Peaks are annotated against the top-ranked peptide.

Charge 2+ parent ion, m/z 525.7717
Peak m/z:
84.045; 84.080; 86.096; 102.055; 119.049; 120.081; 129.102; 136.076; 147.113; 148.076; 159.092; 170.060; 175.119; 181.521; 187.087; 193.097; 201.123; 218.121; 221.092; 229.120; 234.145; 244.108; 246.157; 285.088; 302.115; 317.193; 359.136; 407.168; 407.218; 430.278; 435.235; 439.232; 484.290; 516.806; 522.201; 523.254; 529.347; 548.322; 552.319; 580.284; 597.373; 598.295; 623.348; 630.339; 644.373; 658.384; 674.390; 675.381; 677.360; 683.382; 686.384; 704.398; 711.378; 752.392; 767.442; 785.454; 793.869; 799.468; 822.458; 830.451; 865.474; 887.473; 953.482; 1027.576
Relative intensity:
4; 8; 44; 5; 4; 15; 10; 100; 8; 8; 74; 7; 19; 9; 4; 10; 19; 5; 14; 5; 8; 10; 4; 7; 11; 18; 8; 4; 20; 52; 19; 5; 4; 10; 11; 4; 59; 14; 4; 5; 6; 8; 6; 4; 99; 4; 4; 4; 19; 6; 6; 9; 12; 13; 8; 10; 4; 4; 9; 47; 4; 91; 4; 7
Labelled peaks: y1 (175.119); y2 (246.157); y3 (317.193); y4 (430.278); y5 (529.347); y6 (644.373); y7 (830.451); y8 (887.473); b2 (221.092); b3 (407.168); b4 (522.201); y7-NH3²⁺ (407.218); y8-H2O²⁺ (435.235); a2 (193.097); GW internal (244.108); WD internal (302.115); GWD internal (359.136); imm L/I (86.096); imm Y (136.076); imm W (159.092)
Top candidate: YGWDVLAAR
Confidence in the match: 99%
Runners-up: -
Modified residues: none; Molecular formula: C49H71N13O13; Precursor error: -0.6 ppm; Share of listed intensity explained: 69%; Bonds covered: 8 of 8; Protein's organism: Toxoplasma gondii; Precursor neutral mass: 1049.529 Da; Order not fixed by the main ion series: none
Probable co-eluting peptide: VREVLTSLELPYR (3+, m/z 525.64): b4 (484.290); y4 (548.322); b5 (597.373); y5 (677.360); b7 (785.454); b9 (1027.576)

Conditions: Species: Toxoplasma gondii ME49. The study asks how formin 1 (FRM1) in Toxoplasma gondii is positioned at the parasite apex and regulated during the switch from intracellular replication to motility. Proteins bound to beads, likely co-purifying with FRM1, were identified by mass spectrometry; this revealed a complex with a protein methyltransferase. Experimental condition: strain: ME49; extract: in-gel tryptic digest. The sample was digested using trypsin. Instrument: Orbitrap Eclipse.